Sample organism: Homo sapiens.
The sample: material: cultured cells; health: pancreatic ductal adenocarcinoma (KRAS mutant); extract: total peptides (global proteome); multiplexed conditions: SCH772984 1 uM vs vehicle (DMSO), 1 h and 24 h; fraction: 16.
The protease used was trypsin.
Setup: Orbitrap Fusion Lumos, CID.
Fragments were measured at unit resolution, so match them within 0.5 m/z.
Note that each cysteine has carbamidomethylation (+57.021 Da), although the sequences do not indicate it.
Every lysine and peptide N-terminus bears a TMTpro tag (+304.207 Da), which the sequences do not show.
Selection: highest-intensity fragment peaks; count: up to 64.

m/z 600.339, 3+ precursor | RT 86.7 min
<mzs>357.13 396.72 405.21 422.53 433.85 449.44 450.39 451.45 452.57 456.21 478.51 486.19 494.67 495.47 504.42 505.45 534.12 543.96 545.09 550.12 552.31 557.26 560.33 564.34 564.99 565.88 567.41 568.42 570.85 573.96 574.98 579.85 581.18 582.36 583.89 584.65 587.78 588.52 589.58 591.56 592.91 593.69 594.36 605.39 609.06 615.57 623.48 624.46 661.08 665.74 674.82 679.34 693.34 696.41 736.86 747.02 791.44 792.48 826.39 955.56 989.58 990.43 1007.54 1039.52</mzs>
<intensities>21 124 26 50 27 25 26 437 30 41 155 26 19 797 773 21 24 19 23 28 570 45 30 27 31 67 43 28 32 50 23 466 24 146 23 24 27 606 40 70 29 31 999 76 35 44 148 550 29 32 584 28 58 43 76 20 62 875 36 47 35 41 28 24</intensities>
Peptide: CDLVPTWATK [near certain, 99%]
Chemical formula: C69[13C]14H133N15[15N]4O22S
Share of listed intensity explained: 72%
Bonds covered: 5 of 9
Protein: Nucleolar GTP-binding protein 2 (GNL2, Q13823)
Position in protein: 257-266
Matched peaks: 451.45 is y1, 623.48 is y3, 1007.54 is y6, 504.42 is y6²⁺, 693.34 is b3, 792.48 is b4, 396.72 is b4²⁺, 624.46 is b8²⁺, 674.82 is b9²⁺, 579.85 is b7-H2O²⁺, 495.47 is y6-H2O²⁺ or b6²⁺, 552.31 is y2 or a2, 594.36 is precursor-H2O³⁺, 452.57 is y1 M+1